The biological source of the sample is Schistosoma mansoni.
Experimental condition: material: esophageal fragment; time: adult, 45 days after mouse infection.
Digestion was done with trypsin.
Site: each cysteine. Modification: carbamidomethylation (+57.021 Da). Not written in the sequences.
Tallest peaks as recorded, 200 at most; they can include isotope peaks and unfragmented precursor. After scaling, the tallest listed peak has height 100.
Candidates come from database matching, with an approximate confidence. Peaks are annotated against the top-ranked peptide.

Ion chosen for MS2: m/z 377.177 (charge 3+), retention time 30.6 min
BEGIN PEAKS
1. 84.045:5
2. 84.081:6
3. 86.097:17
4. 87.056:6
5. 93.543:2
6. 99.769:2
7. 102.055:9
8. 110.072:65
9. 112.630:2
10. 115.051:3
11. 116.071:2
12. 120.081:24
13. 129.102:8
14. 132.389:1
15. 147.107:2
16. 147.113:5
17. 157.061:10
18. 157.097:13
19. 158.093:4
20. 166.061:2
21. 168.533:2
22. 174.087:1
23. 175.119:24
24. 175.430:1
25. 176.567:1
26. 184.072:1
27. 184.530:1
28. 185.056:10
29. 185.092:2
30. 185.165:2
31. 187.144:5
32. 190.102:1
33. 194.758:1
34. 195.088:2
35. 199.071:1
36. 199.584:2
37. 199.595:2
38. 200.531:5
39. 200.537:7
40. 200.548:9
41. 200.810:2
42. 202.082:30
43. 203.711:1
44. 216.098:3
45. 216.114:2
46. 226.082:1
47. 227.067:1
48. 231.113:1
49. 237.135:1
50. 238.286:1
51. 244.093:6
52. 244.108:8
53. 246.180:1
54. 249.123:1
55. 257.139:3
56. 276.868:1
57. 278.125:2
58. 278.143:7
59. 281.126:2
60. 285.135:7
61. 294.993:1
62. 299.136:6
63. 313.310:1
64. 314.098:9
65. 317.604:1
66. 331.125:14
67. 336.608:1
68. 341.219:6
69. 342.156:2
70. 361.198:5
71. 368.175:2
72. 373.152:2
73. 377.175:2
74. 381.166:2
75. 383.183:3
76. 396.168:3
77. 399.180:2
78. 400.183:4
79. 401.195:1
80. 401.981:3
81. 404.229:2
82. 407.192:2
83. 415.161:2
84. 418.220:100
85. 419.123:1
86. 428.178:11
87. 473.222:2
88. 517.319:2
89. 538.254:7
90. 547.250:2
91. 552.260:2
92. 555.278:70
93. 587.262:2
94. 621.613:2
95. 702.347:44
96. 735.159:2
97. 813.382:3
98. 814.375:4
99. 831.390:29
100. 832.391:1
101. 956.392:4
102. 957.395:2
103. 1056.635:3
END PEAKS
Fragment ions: 175.119 y1 +R, 361.198 y2 +W, 418.220 y3 +G, 555.278 y4 +H, 278.143 y4^2, 702.347 y5 +F, 831.390 y6 +E, 473.222 y7^2 +N, 185.092 b2 +PS, 299.136 b3 +N, 428.178 b4 +E, 158.093 y1-NH3, 401.195 y3-NH3, 538.254 y4-NH3, 813.382 y6-H2O, 407.192 y6-H2O^2, 281.126 b3-H2O, 157.097 a2, 400.183 a4, 377.175 precursor^3, 174.087 internal-SN-CO, 184.072 internal-SN-H2O, 195.088 internal-HG, 202.082 internal-SN, 216.098 internal-NE-CO, 216.114 internal-GW-CO, 226.082 internal-NE-H2O, 244.093 internal-NE, 244.108 internal-GW, 257.139 internal-FH-CO, 285.135 internal-FH, 331.125 internal-SNE, 342.156 internal-FHG, 381.166 internal-HGW, 84.045 immonium E-H2O, 87.056 immonium N, 102.055 immonium E, 110.072 immonium H, 120.081 immonium F, 832.391 y6 iso1
Sequence: PSNEFHGWR
Conf.: almost certain
Next best: nothing close
Monoisotopic mass: 1128.5101 Da
Share of listed intensity explained: 74%
Bond coverage: 7 of 8
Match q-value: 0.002
Precursor neutral mass: 1128.509 Da
Order not fixed by the main ion series: P1-S2